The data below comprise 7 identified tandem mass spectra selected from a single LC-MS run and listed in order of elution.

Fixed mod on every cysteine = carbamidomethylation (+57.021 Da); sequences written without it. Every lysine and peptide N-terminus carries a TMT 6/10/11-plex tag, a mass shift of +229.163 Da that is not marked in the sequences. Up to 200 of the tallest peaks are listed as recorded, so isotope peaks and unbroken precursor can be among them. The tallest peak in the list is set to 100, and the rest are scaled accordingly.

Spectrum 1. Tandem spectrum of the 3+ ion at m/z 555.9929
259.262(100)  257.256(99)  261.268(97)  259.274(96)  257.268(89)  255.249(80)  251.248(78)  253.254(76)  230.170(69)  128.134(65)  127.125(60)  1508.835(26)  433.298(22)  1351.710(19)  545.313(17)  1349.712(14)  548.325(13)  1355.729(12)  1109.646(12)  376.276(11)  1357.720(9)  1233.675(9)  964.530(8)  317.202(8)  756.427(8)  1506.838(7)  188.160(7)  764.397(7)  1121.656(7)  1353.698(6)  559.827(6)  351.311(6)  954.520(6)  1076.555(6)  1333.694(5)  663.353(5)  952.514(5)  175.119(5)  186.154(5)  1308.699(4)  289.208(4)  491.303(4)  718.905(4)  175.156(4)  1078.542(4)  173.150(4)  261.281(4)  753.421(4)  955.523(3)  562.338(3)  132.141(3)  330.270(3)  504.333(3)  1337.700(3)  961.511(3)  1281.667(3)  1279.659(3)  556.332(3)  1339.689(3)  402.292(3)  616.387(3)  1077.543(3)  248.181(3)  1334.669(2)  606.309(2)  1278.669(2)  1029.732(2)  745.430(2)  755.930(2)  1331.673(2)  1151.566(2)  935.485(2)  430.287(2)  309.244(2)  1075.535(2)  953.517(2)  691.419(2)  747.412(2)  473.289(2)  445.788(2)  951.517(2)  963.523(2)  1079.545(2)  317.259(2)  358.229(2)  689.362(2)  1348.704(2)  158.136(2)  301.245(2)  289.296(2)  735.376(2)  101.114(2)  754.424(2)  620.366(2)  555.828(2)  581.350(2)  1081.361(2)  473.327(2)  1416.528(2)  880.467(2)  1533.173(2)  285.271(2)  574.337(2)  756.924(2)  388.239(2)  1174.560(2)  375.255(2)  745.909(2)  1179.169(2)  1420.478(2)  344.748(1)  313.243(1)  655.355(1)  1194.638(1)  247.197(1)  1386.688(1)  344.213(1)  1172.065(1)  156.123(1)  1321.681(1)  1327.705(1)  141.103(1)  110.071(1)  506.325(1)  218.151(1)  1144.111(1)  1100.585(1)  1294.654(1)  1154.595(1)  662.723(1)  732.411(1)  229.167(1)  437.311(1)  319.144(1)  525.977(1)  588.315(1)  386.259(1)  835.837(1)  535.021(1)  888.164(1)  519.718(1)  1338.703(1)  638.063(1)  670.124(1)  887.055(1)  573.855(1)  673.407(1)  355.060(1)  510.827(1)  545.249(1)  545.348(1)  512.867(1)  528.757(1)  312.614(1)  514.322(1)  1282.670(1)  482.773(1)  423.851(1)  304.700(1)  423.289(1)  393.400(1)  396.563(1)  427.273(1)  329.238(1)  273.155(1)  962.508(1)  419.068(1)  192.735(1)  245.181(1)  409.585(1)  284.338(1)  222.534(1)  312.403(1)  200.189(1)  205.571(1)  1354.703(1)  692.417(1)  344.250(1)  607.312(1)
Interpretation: SLDKTDDGK
Probability: 90%
What each peak is:
m/z 230.170: cleaved tag
m/z 128.134: reporter
m/z 127.125: reporter
m/z 433.298: y2
m/z 545.313: b3
m/z 548.325: y3
m/z 376.276: y1
m/z 1233.675: b7
m/z 317.202: b1
m/z 764.397: y5
m/z 1121.656: y6
m/z 559.827: b6^2
m/z 663.353: y4
m/z 289.208: a1
m/z 402.292: a2
m/z 430.287: b2

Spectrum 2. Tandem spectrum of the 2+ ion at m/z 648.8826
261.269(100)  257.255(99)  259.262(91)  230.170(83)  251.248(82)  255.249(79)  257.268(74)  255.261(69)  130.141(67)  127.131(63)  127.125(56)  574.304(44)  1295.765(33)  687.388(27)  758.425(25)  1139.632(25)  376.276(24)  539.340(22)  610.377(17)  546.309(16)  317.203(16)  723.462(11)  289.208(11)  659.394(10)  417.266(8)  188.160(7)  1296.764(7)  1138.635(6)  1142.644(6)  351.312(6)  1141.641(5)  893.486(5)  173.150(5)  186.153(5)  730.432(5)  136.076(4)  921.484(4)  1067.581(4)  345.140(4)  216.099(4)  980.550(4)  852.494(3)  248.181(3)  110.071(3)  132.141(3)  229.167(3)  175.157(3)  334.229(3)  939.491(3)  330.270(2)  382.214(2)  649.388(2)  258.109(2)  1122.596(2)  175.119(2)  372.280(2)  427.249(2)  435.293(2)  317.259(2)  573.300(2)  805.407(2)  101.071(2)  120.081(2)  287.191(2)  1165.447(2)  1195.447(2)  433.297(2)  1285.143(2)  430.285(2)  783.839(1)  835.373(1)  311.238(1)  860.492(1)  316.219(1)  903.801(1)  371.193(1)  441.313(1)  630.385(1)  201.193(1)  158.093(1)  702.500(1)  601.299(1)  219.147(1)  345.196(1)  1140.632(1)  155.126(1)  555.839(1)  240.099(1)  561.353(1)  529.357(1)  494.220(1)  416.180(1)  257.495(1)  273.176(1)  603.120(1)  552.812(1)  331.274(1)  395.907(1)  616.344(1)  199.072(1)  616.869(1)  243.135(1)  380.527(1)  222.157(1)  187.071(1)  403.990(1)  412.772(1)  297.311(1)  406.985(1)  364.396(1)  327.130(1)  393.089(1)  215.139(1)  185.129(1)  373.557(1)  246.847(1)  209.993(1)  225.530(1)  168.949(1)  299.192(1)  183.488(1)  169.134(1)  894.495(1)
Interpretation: SQELAYK
Probability: 99%
What each peak is:
m/z 230.170: cleaved tag
m/z 130.141: reporter
m/z 127.131: reporter
m/z 127.125: reporter
m/z 574.304: b3
m/z 687.388: b4
m/z 758.425: b5
m/z 376.276: y1
m/z 539.340: y2
m/z 610.377: y3
m/z 546.309: a3
m/z 317.203: b1
m/z 723.462: y4
m/z 289.208: a1
m/z 659.394: a4
m/z 417.266: a2
m/z 1296.764: prec
m/z 730.432: a5
m/z 136.076: immonium Y
m/z 921.484: b6
m/z 427.249: b2-H2O
m/z 101.071: immonium Q
m/z 371.193: internal QEL

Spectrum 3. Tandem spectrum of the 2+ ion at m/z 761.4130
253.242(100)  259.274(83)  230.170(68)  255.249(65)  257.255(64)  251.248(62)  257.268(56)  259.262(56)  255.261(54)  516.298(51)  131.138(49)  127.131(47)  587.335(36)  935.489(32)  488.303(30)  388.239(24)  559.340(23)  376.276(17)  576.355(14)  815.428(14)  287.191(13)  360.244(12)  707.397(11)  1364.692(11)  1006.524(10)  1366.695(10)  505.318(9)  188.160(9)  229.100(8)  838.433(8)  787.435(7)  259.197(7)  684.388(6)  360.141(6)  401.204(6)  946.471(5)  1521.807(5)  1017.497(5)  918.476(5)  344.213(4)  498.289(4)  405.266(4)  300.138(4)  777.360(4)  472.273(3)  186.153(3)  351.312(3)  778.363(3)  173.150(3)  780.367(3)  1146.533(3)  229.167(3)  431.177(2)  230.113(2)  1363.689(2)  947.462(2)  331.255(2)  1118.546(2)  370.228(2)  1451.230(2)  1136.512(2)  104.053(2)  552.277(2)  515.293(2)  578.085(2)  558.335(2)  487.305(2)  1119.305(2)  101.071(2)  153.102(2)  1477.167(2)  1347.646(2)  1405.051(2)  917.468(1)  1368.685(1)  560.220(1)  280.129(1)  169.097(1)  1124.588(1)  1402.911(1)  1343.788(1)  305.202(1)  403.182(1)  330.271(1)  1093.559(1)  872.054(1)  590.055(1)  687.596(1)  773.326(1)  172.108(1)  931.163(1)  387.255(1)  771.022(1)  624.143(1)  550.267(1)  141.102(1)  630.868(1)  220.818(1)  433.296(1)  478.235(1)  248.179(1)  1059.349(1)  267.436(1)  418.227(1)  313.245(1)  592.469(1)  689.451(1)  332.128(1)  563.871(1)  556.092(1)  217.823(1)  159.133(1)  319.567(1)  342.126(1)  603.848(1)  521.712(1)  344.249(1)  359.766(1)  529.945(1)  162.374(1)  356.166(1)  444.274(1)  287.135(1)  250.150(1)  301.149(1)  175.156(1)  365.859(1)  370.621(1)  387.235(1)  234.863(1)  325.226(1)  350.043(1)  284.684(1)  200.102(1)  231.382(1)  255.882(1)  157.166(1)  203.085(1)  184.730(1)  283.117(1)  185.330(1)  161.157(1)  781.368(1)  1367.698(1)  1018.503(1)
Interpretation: GTQAPMMAEK
Probability: 99%
What each peak is:
m/z 230.170: cleaved tag
m/z 516.298: b3
m/z 131.138: reporter
m/z 127.131: reporter
m/z 587.335: b4
m/z 935.489: y6
m/z 488.303: a3
m/z 388.239: b2
m/z 559.340: a4
m/z 376.276: y1
m/z 576.355: y3
m/z 815.428: b6
m/z 287.191: b1
m/z 360.244: a2
m/z 707.397: y4
m/z 1006.524: y7
m/z 505.318: y2
m/z 838.433: y5
m/z 787.435: a6
m/z 259.197: a1
m/z 684.388: b5
m/z 360.141: internal PMM
m/z 946.471: b7
m/z 1521.807: prec
m/z 1017.497: b8
m/z 918.476: a7
m/z 498.289: b3-H2O
m/z 300.138: internal APM
m/z 431.177: internal APMM
m/z 370.228: b2-H2O
m/z 104.053: immonium M
m/z 487.305: y2-H2O
m/z 101.071: immonium Q
m/z 560.220: internal PMMAE
m/z 332.128: internal MAE
m/z 301.149: internal TQA
m/z 1018.503: b8 13C

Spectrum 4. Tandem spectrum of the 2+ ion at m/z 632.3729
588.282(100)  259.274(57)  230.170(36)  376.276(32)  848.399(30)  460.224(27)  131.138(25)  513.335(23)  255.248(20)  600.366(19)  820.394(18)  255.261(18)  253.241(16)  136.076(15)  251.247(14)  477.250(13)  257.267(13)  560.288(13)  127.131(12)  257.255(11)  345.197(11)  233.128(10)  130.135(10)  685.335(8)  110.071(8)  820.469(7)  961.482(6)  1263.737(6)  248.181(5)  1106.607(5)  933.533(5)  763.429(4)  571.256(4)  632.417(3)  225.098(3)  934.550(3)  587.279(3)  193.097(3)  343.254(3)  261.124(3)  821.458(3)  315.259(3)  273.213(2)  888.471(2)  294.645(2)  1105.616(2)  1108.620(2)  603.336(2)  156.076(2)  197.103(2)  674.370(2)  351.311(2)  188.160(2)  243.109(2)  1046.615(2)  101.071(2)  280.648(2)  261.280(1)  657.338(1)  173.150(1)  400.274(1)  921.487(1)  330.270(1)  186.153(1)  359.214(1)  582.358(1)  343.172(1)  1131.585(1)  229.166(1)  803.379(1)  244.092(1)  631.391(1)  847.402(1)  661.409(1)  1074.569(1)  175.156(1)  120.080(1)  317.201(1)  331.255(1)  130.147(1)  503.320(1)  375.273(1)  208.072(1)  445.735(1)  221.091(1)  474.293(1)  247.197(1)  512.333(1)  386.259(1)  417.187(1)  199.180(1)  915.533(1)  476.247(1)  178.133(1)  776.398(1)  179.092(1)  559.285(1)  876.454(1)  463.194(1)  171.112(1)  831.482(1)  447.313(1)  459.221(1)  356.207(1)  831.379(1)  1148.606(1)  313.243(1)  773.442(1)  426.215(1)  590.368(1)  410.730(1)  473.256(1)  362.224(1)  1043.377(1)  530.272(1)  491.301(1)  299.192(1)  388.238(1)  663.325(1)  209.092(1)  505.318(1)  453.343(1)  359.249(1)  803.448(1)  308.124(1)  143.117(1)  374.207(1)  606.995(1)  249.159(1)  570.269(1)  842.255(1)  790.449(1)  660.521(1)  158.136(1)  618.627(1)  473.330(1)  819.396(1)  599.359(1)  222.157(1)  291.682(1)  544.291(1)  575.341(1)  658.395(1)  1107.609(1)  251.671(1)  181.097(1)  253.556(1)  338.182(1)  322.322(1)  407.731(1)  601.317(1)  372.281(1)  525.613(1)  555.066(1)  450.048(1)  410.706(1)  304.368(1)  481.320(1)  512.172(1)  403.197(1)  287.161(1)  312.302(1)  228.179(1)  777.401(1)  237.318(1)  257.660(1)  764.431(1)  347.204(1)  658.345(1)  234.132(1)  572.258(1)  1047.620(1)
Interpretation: LMEAVDK
Probability: 90%
What each peak is:
m/z 230.170: cleaved tag
m/z 376.276: y1
m/z 131.138: reporter
m/z 127.131: reporter
m/z 130.135: reporter
m/z 1263.737: prec
m/z 343.254: b1
m/z 315.259: a1
m/z 888.471: b6
m/z 603.336: b3
m/z 674.370: b4
m/z 921.487: y6
m/z 661.409: y4
m/z 130.147: reporter
m/z 474.293: b2
m/z 773.442: b5
m/z 590.368: y3
m/z 491.301: y2
m/z 359.249: y1-NH3
m/z 790.449: y5
m/z 575.341: a3

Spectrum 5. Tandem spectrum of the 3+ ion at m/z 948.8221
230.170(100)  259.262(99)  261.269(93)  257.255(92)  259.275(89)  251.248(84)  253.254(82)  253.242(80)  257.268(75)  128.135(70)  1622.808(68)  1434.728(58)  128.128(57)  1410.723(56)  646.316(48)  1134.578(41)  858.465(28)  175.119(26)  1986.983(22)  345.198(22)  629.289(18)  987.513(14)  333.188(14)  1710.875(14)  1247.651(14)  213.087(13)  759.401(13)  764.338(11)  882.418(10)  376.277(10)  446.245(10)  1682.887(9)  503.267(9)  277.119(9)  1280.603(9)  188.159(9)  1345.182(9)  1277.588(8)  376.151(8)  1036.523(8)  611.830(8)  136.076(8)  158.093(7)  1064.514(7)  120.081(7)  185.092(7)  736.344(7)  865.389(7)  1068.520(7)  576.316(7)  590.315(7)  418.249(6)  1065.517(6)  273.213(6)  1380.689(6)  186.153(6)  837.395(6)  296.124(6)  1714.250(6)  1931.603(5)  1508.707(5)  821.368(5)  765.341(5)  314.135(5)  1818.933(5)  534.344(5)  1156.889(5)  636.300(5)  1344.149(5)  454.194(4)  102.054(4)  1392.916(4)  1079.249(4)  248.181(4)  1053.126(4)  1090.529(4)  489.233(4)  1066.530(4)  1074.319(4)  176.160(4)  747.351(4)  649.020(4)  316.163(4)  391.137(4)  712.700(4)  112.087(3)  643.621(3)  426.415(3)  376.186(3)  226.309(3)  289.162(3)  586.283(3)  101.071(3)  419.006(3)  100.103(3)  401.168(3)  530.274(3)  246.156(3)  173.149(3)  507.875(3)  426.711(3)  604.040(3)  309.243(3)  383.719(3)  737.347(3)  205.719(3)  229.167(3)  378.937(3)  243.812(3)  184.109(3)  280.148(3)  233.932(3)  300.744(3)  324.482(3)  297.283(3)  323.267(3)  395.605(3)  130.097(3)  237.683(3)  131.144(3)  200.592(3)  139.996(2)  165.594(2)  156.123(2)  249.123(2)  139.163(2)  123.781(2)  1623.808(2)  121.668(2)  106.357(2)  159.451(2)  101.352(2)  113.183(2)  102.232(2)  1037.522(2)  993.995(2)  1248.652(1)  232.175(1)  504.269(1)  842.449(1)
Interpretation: DTGTCTKPDYIFEVLPSESAR
Probability: 99%
What each peak is:
m/z 230.170: cleaved tag
m/z 128.135: reporter
m/z 1622.808: y14
m/z 1434.728: b9
m/z 128.128: reporter
m/z 1410.723: y12
m/z 646.316: y6
m/z 1134.578: y10
m/z 858.465: y8
m/z 175.119: y1
m/z 1986.983: b13
m/z 345.198: b1
m/z 629.289: y6-NH3
m/z 987.513: y9
m/z 333.188: y3
m/z 1710.875: b11
m/z 1247.651: y11
m/z 759.401: y7
m/z 764.338: b5
m/z 446.245: b2
m/z 1682.887: a11
m/z 503.267: b3
m/z 376.151: internal PDY
m/z 611.830: b7^2
m/z 136.076: immonium Y
m/z 158.093: y1-NH3
m/z 120.081: immonium F
m/z 736.344: a5
m/z 865.389: b6
m/z 418.249: a2
m/z 837.395: a6
m/z 296.124: internal PSE-H2O
m/z 1508.707: y13-NH3
m/z 765.341: internal PDYIFE
m/z 314.135: internal PSE
m/z 636.300: internal PDYIF
m/z 102.054: immonium E
m/z 489.233: internal PDYI
m/z 316.163: y3-NH3
m/z 112.087: immonium R-NH3
m/z 376.186: internal FEV
m/z 401.168: internal PSES
m/z 246.156: y2
m/z 737.347: a5 13C
m/z 131.144: reporter
m/z 1623.808: y14 13C
m/z 993.995: b13^2
m/z 1248.652: y11 13C
m/z 504.269: b3 13C

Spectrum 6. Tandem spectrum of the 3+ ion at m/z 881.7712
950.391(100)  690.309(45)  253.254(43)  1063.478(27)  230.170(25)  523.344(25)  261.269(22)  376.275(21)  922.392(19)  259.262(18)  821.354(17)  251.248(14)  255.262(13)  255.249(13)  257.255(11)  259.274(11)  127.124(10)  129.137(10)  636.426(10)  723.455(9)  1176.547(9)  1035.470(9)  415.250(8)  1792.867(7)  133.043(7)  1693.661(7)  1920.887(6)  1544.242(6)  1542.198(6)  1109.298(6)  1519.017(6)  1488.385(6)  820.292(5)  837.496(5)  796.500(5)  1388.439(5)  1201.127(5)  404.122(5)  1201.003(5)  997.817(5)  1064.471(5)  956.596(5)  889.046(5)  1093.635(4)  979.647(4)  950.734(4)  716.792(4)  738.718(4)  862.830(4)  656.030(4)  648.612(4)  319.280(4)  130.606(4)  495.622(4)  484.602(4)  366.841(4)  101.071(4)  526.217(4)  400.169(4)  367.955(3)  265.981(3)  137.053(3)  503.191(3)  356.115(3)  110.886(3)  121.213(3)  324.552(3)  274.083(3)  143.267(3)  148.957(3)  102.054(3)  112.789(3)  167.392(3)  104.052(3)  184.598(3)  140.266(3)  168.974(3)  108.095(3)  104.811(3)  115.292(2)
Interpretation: GQCDMELIQVCNENSLFK
Probability: 99%
What each peak is:
m/z 950.391: b6
m/z 690.309: b4
m/z 1063.478: b7
m/z 230.170: cleaved tag
m/z 523.344: y2
m/z 376.275: y1
m/z 922.392: a6
m/z 821.354: b5
m/z 127.124: reporter
m/z 129.137: reporter
m/z 636.426: y3
m/z 723.455: y4
m/z 1176.547: b8
m/z 415.250: b2
m/z 133.043: immonium C(cam)
m/z 837.496: y5
m/z 404.122: internal QCD
m/z 101.071: immonium Q
m/z 503.191: internal VCNE
m/z 102.054: immonium E
m/z 104.052: immonium M

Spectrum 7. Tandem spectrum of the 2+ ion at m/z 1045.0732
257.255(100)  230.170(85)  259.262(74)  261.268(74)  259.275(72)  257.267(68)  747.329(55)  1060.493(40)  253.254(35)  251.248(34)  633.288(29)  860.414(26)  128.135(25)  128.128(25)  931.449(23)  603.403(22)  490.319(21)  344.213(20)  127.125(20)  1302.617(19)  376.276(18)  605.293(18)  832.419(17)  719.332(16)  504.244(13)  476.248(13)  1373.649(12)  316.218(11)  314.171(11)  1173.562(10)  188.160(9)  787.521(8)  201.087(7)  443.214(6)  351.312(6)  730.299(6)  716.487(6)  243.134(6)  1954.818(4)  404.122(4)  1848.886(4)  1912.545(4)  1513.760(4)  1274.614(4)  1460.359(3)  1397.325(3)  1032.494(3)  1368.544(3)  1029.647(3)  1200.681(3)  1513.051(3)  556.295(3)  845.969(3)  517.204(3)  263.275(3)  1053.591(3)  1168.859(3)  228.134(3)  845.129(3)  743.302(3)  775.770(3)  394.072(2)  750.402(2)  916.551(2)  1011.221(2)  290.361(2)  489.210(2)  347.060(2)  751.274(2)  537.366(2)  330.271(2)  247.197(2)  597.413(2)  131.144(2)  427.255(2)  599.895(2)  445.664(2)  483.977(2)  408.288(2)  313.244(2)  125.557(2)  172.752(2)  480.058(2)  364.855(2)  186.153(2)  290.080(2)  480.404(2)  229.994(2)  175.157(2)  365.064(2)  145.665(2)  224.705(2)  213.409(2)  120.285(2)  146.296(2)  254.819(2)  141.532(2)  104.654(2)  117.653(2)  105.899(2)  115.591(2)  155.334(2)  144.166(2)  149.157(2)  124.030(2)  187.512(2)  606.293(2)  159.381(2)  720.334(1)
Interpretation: NCENIAEIEAIINK
Probability: 99%
What each peak is:
m/z 230.170: cleaved tag
m/z 747.329: b4
m/z 1060.493: b7
m/z 633.288: b3
m/z 860.414: b5
m/z 128.135: reporter
m/z 128.128: reporter
m/z 931.449: b6
m/z 603.403: y3
m/z 490.319: y2
m/z 344.213: b1
m/z 127.125: reporter
m/z 1302.617: b9
m/z 376.276: y1
m/z 605.293: a3
m/z 832.419: a5
m/z 719.332: a4
m/z 504.244: b2
m/z 476.248: a2
m/z 1373.649: b10
m/z 316.218: a1
m/z 314.171: internal IAE
m/z 787.521: y5
m/z 443.214: internal AEIE
m/z 730.299: b4-NH3
m/z 716.487: y4
m/z 404.122: internal CEN
m/z 1032.494: a7
m/z 1029.647: y7
m/z 517.204: internal CENI
m/z 131.144: reporter
m/z 427.255: internal IAEI
m/z 606.293: a3 13C
m/z 720.334: a4 13C

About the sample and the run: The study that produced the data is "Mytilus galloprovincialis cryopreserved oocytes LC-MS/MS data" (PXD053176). Organism: Mytilus galloprovincialis. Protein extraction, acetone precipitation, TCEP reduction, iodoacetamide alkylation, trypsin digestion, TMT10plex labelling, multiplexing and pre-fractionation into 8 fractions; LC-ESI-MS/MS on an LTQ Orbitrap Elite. Proteins were subjected to digestion with trypsin. The instrument was LTQ Orbitrap Elite.